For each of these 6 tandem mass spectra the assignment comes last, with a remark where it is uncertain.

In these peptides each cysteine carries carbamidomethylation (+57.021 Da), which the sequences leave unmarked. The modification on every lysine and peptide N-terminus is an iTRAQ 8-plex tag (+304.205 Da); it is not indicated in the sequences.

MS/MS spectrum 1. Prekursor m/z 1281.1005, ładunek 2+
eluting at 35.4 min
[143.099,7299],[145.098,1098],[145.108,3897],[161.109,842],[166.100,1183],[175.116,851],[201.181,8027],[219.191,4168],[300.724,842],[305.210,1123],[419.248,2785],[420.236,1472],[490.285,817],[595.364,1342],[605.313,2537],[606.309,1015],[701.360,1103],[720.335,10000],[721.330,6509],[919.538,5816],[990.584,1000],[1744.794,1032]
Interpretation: NADDPES[+79.9663]EEAEAPGGLSGK
Match confidence: 90%
Peak assignments:
[143.099,7299] <unknown>,[145.098,1098] <unknown>,[145.108,3897] <unknown>,[161.109,842] <unknown>,[166.100,1183] <unknown>,[175.116,851] <unknown>,[201.181,8027] <unknown>,[219.191,4168] <unknown>,[300.724,842] <unknown>,[305.210,1123] <intact tag>,[419.248,2785] <b(1)>,[420.236,1472] <unknown>,[490.285,817] <b(2)>,[595.364,1342] <y(3)>,[605.313,2537] <b(3)>,[606.309,1015] <unknown>,[701.360,1103] <unknown>,[720.335,10000] <b(4)>,[721.330,6509] <unknown>,[919.538,5816] <y(7)>,[990.584,1000] <y(8)>,[1744.794,1032] <y(14)>

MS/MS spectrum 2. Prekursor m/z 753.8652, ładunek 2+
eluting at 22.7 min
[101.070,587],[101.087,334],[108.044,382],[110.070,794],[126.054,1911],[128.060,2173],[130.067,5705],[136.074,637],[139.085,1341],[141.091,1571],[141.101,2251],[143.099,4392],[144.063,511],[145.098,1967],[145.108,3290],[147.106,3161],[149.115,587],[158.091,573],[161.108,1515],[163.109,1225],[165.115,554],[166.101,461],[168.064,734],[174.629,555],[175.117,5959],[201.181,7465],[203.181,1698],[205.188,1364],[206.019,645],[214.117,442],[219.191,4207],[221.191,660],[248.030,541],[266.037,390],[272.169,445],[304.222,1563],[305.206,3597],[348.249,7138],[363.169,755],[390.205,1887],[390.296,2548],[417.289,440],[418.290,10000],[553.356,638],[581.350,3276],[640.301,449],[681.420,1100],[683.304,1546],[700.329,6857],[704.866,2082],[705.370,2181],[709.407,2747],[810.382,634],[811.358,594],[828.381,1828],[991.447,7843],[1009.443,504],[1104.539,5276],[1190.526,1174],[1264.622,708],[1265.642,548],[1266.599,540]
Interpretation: IYQPSGS[+79.9663]SQR
Match confidence: 60%
Lower-ranked matches: IYQPS[+79.9663]GSSQR, probability 30%
Peak assignments, assuming the first:
[101.070,587] <immonium Q>,[101.087,334] <unknown>,[108.044,382] <unknown>,[110.070,794] <unknown>,[126.054,1911] <unknown>,[128.060,2173] <unknown>,[130.067,5705] <unknown>,[136.074,637] <immonium Y>,[139.085,1341] <unknown>,[141.091,1571] <unknown>,[141.101,2251] <unknown>,[143.099,4392] <unknown>,[144.063,511] <unknown>,[145.098,1967] <unknown>,[145.108,3290] <unknown>,[147.106,3161] <unknown>,[149.115,587] <unknown>,[158.091,573] <y(1)-NH3>,[161.108,1515] <unknown>,[163.109,1225] <unknown>,[165.115,554] <unknown>,[166.101,461] <unknown>,[168.064,734] <unknown>,[174.629,555] <unknown>,[175.117,5959] <y(1)>,[201.181,7465] <unknown>,[203.181,1698] <unknown>,[205.188,1364] <unknown>,[206.019,645] <unknown>,[214.117,442] <unknown>,[219.191,4207] <unknown>,[221.191,660] <unknown>,[248.030,541] <unknown>,[266.037,390] <unknown>,[272.169,445] <unknown>,[304.222,1563] <unknown>,[305.206,3597] <intact tag>,[348.249,7138] <unknown>,[363.169,755] <unknown>,[390.205,1887] <y(3)>,[390.296,2548] <a(1)>,[417.289,440] <unknown>,[418.290,10000] <b(1)>,[553.356,638] <a(2)>,[581.350,3276] <b(2)>,[640.301,449] <unknown>,[681.420,1100] <unknown>,[683.304,1546] <unknown>,[700.329,6857] <y(7)-H3PO4>,[704.866,2082] <precursor-H3PO4 2+>,[705.370,2181] <precursor-H3PO4 2+ isotope>,[709.407,2747] <b(3)>,[810.382,634] <unknown>,[811.358,594] <unknown>,[828.381,1828] <y(8)-H3PO4>,[991.447,7843] <y(9)-H3PO4>,[1009.443,504] <unknown>,[1104.539,5276] <unknown>,[1190.526,1174] <unknown>,[1264.622,708] <unknown>,[1265.642,548] <unknown>,[1266.599,540] <unknown>

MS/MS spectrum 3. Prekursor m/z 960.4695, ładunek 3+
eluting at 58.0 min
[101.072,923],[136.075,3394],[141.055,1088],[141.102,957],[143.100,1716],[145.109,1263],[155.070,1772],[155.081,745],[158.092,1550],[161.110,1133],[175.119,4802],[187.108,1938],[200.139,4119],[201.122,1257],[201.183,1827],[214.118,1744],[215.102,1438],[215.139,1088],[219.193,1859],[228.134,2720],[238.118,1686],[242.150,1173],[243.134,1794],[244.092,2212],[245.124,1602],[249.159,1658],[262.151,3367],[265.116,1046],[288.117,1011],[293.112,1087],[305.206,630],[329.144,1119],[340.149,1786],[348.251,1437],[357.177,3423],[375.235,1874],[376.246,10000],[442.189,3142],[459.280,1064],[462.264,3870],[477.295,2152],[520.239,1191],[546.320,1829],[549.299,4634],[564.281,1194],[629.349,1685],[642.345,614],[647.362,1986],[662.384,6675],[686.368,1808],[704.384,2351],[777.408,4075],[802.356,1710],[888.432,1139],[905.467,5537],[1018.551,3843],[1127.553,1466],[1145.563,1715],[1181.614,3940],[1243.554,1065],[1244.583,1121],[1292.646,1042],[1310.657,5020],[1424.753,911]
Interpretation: ATS[+79.9663]TGPGTADVNIEYIQDLSSLSR
Match confidence: 70%
Lower-ranked matches: ATST[+79.9663]GPGTADVNIEYIQDLSSLSR, probability 25%
Peak assignments, assuming the first:
[101.072,923] <immonium Q>,[136.075,3394] <immonium Y>,[141.055,1088] <unknown>,[141.102,957] <unknown>,[143.100,1716] <unknown>,[145.109,1263] <unknown>,[155.070,1772] <unknown>,[155.081,745] <internal GP>,[158.092,1550] <y(1)-NH3>,[161.110,1133] <unknown>,[175.119,4802] <y(1)>,[187.108,1938] <internal DV-CO>,[200.139,4119] <internal NI-CO>,[201.122,1257] <internal LS>,[201.183,1827] <unknown>,[214.118,1744] <internal VN>,[215.102,1438] <internal DV>,[215.139,1088] <internal IE-CO>,[219.193,1859] <unknown>,[228.134,2720] <internal NI>,[238.118,1686] <unknown>,[242.150,1173] <internal IQ>,[243.134,1794] <internal IE>,[244.092,2212] <internal QD>,[245.124,1602] <y(2)-NH3>,[249.159,1658] <unknown>,[262.151,3367] <y(2)>,[265.116,1046] <internal EY-CO>,[288.117,1011] <internal TAD>,[293.112,1087] <internal EY>,[305.206,630] <unknown>,[329.144,1119] <internal DVN>,[340.149,1786] <unknown>,[348.251,1437] <a(1)>,[357.177,3423] <internal NIE>,[375.235,1874] <y(3)>,[376.246,10000] <b(1)>,[442.189,3142] <internal PGTAD>,[459.280,1064] <b(2)-H2O>,[462.264,3870] <y(4)>,[477.295,2152] <b(2)>,[520.239,1191] <internal NIEY>,[546.320,1829] <b(3)-H3PO4>,[549.299,4634] <y(5)>,[564.281,1194] <unknown>,[629.349,1685] <unknown>,[642.345,614] <unknown>,[647.362,1986] <b(4)-H3PO4>,[662.384,6675] <y(6)>,[686.368,1808] <unknown>,[704.384,2351] <b(5)-H3PO4>,[777.408,4075] <y(7)>,[802.356,1710] <b(5)>,[888.432,1139] <y(8)-NH3>,[905.467,5537] <y(8)>,[1018.551,3843] <y(9)>,[1127.553,1466] <unknown>,[1145.563,1715] <b(10)-H3PO4>,[1181.614,3940] <y(10)>,[1243.554,1065] <b(10)>,[1244.583,1121] <unknown>,[1292.646,1042] <y(11)-H2O>,[1310.657,5020] <y(11)>,[1424.753,911] <unknown>

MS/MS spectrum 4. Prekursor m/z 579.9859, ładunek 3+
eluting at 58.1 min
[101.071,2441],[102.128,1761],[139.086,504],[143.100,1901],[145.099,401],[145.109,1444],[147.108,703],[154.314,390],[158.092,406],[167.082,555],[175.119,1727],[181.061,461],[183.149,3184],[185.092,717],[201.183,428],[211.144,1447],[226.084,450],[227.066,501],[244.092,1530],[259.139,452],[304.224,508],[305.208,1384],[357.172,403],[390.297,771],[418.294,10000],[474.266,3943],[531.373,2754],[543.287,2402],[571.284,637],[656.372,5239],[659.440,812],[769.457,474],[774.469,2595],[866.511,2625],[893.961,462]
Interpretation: LLQDPLLS[+79.9663]PTTR
Match confidence: 99%
Peak assignments:
[101.071,2441] <immonium Q>,[102.128,1761] <unknown>,[139.086,504] <unknown>,[143.100,1901] <unknown>,[145.099,401] <unknown>,[145.109,1444] <unknown>,[147.108,703] <unknown>,[154.314,390] <unknown>,[158.092,406] <y(1)-NH3>,[167.082,555] <unknown>,[175.119,1727] <y(1)>,[181.061,461] <unknown>,[183.149,3184] <internal PL-CO>,[185.092,717] <unknown>,[201.183,428] <unknown>,[211.144,1447] <internal PL>,[226.084,450] <unknown>,[227.066,501] <unknown>,[244.092,1530] <internal QD>,[259.139,452] <y(2)-NH3>,[304.224,508] <unknown>,[305.208,1384] <unknown>,[357.172,403] <unknown>,[390.297,771] <a(1)>,[418.294,10000] <b(1)>,[474.266,3943] <y(4)>,[531.373,2754] <b(2)>,[543.287,2402] <y(5)-H3PO4>,[571.284,637] <unknown>,[656.372,5239] <y(6)-H3PO4>,[659.440,812] <b(3)>,[769.457,474] <y(7)-H3PO4>,[774.469,2595] <b(4)>,[866.511,2625] <y(8)-H3PO4>,[893.961,462] <unknown>

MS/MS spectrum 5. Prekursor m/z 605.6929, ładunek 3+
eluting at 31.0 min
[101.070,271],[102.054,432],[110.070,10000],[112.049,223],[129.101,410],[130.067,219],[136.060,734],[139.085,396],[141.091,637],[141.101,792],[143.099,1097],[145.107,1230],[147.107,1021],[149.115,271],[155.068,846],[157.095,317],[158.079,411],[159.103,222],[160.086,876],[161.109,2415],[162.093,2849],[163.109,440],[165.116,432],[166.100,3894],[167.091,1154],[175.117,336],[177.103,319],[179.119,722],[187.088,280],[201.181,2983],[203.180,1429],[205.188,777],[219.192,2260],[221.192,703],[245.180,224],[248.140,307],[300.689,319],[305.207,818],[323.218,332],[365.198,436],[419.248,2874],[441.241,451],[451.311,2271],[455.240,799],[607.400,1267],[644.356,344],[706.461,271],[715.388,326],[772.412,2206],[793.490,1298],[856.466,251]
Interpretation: NPAGAGHLSVGVK
Match confidence: 99%
Peak assignments:
[101.070,271] <unknown>,[102.054,432] <unknown>,[110.070,10000] <immonium H>,[112.049,223] <unknown>,[129.101,410] <unknown>,[130.067,219] <unknown>,[136.060,734] <unknown>,[139.085,396] <unknown>,[141.091,637] <unknown>,[141.101,792] <unknown>,[143.099,1097] <unknown>,[145.107,1230] <unknown>,[147.107,1021] <unknown>,[149.115,271] <unknown>,[155.068,846] <unknown>,[157.095,317] <unknown>,[158.079,411] <unknown>,[159.103,222] <unknown>,[160.086,876] <unknown>,[161.109,2415] <unknown>,[162.093,2849] <unknown>,[163.109,440] <unknown>,[165.116,432] <unknown>,[166.100,3894] <unknown>,[167.091,1154] <unknown>,[175.117,336] <unknown>,[177.103,319] <unknown>,[179.119,722] <unknown>,[187.088,280] <unknown>,[201.181,2983] <unknown>,[203.180,1429] <unknown>,[205.188,777] <unknown>,[219.192,2260] <unknown>,[221.192,703] <unknown>,[245.180,224] <unknown>,[248.140,307] <unknown>,[300.689,319] <unknown>,[305.207,818] <intact tag>,[323.218,332] <unknown>,[365.198,436] <unknown>,[419.248,2874] <b(1)>,[441.241,451] <unknown>,[451.311,2271] <y(1)>,[455.240,799] <b(7) 2+>,[607.400,1267] <y(3)>,[644.356,344] <b(4)>,[706.461,271] <y(4)>,[715.388,326] <b(5)>,[772.412,2206] <b(6)>,[793.490,1298] <y(5)>,[856.466,251] <unknown>

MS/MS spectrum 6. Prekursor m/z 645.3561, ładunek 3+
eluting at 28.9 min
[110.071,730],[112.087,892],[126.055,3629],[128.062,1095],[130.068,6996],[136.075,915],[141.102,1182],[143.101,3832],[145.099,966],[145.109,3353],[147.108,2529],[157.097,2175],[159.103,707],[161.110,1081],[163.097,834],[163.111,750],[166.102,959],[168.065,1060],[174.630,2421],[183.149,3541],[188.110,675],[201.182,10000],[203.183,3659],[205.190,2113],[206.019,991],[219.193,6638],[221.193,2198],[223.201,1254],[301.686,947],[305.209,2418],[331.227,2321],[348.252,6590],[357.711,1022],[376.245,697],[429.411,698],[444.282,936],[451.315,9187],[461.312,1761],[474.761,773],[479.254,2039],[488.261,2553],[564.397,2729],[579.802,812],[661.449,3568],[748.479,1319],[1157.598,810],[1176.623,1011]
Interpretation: RPSS[+79.9663]SSSISPIK
Match confidence: 50%
Lower-ranked matches: RPS[+79.9663]SSSSISPIK, probability 30%; RPSSSSS[+79.9663]ISPIK, probability 10%; RPSSS[+79.9663]SSISPIK, probability 5%
Peak assignments, assuming the first:
[110.071,730] <unknown>,[112.087,892] <immonium R-NH3>,[126.055,3629] <unknown>,[128.062,1095] <unknown>,[130.068,6996] <unknown>,[136.075,915] <unknown>,[141.102,1182] <unknown>,[143.101,3832] <unknown>,[145.099,966] <unknown>,[145.109,3353] <unknown>,[147.108,2529] <unknown>,[157.097,2175] <unknown>,[159.103,707] <unknown>,[161.110,1081] <unknown>,[163.097,834] <unknown>,[163.111,750] <unknown>,[166.102,959] <unknown>,[168.065,1060] <unknown>,[174.630,2421] <unknown>,[183.149,3541] <unknown>,[188.110,675] <unknown>,[201.182,10000] <unknown>,[203.183,3659] <unknown>,[205.190,2113] <unknown>,[206.019,991] <unknown>,[219.193,6638] <unknown>,[221.193,2198] <unknown>,[223.201,1254] <unknown>,[301.686,947] <unknown>,[305.209,2418] <intact tag>,[331.227,2321] <y(3) 2+>,[348.252,6590] <unknown>,[357.711,1022] <b(4)-H3PO4 2+>,[376.245,697] <unknown>,[429.411,698] <unknown>,[444.282,936] <unknown>,[451.315,9187] <y(1)>,[461.312,1761] <b(1)>,[474.761,773] <unknown>,[479.254,2039] <unknown>,[488.261,2553] <b(7)-H3PO4 2+>,[564.397,2729] <y(2)>,[579.802,812] <unknown>,[661.449,3568] <y(3)>,[748.479,1319] <y(4)>,[1157.598,810] <unknown>,[1176.623,1011] <unknown>

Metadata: The origin of the sample is Drosophila melanogaster. The study asks how Wolbachia (wMel) infection changes the phosphoproteome of the male reproductive system of Drosophila melanogaster, in relation to spermatogenesis. Male reproductive systems from Wolbachia-infected flies and uninfected (Wolbachia-free) flies were compared in three biological replicates each using iTRAQ labelling and phosphopeptide enrichment. Recorded for this sample: material: male reproductive system (testis, accessory gland, ejaculatory duct, ejaculatory bulb); extract: TiO2 phosphopeptide enrichment; mixed conditions: Wolbachia wMel-infected and uninfected males, 3 replicates each. Protease used: trypsin. How were the spectra acquired? On Q Exactive HF, using HCD.